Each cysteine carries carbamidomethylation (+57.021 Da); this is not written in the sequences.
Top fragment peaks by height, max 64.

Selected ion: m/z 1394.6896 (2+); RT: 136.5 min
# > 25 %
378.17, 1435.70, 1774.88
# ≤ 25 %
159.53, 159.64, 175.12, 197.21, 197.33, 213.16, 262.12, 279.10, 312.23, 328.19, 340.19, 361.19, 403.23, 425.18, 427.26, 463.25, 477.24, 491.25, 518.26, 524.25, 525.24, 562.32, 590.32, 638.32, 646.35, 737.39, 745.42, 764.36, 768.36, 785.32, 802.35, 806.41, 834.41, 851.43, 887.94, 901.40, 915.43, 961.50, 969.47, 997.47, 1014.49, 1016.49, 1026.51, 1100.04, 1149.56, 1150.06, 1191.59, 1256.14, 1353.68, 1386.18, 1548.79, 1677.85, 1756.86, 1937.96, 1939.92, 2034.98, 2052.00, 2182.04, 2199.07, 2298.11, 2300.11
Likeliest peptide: YDVIVFNYPEIPFTESEVKDVER, probability 0.99
Calculated monoisotopic mass: 2787.3643 Da
Cleavages seen: 17 of 22
Source protein: Uncharacterized protein aq_1776 (aq_1776, O67652)
Position in protein: 48-70
Taxon: Aquifex aeolicus
Observed mass: 2787.365 Da
Explained peaks:
* 175.12 = y1
* 403.23 = y3
* 518.26 = y4
* 646.35 = y5
* 745.42 = y6
* 961.50 = y8
* 1191.59 = y10
* 1435.70 = y12
* 1548.79 = y13
* 1677.85 = y14
* 1774.88 = y15
* 887.94 = y15^2
* 1937.96 = y16
* 969.47 = y16^2
* 2052.00 = y17
* 1026.51 = y17^2
* 2199.07 = y18
* 1100.04 = y18^2
* 2298.11 = y19
* 1149.56 = y19^2
* 279.10 = b2
* 378.17 = b3
* 491.25 = b4
* 590.32 = b5
* 737.39 = b6
* 851.43 = b7
* 1014.49 = b8
* 1353.68 = b11
* 1756.86 = y15-18
* 2034.98 = y17-17
* 2182.04 = y18-17
* 834.41 = b7-17
* 997.47 = b8-17
* 463.25 = a4
* 562.32 = a5
* 1386.18 = prec-17^2
* 213.16 = internal VI
* 262.12 = internal FN
* 312.23 = internal VIV
* 328.19 = internal DVI
* 340.19 = internal PEI
* 361.19 = internal VFN
* 425.18 = internal FNY
* 427.26 = internal DVIV
* 524.25 = internal VFNY

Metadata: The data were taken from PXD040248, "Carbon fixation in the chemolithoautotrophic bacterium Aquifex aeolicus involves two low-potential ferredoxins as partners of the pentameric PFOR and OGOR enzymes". The sample was sourced from Aquifex aeolicus. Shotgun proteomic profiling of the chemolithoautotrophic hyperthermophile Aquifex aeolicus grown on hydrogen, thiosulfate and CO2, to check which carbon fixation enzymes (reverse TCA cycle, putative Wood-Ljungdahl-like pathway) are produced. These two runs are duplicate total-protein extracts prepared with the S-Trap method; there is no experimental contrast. Sample conditions: strain: VF5; material: cells; medium: SME mineral medium with H2/CO2 and thiosulfate; time: late exponential phase; extract: soluble fraction. Enzymatic digestion was performed using trypsin. Mass spectrometer: Q Exactive. Fragmentation method: HCD.